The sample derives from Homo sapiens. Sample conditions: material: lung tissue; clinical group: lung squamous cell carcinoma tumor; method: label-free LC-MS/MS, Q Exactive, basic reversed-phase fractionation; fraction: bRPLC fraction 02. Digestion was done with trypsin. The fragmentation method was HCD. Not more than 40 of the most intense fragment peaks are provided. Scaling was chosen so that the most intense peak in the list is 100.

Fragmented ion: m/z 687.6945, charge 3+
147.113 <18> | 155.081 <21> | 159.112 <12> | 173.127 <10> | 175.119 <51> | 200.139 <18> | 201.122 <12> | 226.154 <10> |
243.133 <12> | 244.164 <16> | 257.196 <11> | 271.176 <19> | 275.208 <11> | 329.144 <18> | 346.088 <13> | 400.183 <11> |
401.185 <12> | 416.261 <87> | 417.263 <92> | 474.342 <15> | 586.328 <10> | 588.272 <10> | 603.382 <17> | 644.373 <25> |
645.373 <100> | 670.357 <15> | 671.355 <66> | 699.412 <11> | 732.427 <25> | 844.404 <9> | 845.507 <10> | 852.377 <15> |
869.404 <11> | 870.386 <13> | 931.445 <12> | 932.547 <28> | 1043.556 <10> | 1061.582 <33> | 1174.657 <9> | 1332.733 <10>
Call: (+43.01)-KVDDDLGTIESLEEAKKK - confident, 99%
Modified residues: carbamylation on the N-terminus; Chemical formula: C87H149N23O34; Monoisotopic mass: 2060.0637 Da; Mass error: -1.0 ppm; Bond coverage: 11 of 17; Source protein: Myosin-10 (MYH10, P35580); Position in protein: 1379-1396; Taxon: Homo sapiens; Neutral mass: 2060.062 Da; Order not shown by the fragments: K1-V2, D3-L6, G7-T8, A15-K16
Matched peaks:
147.113  y1
275.208  y2
474.342  y4
603.382  y5
732.427  y6
845.507  y7
932.547  y8
1061.582  y9
1174.657  y10
1332.733  y12
271.176  b2
257.196  y2-H2O
869.404  b8-H2O
870.386  b8-NH3
346.088  DDD internal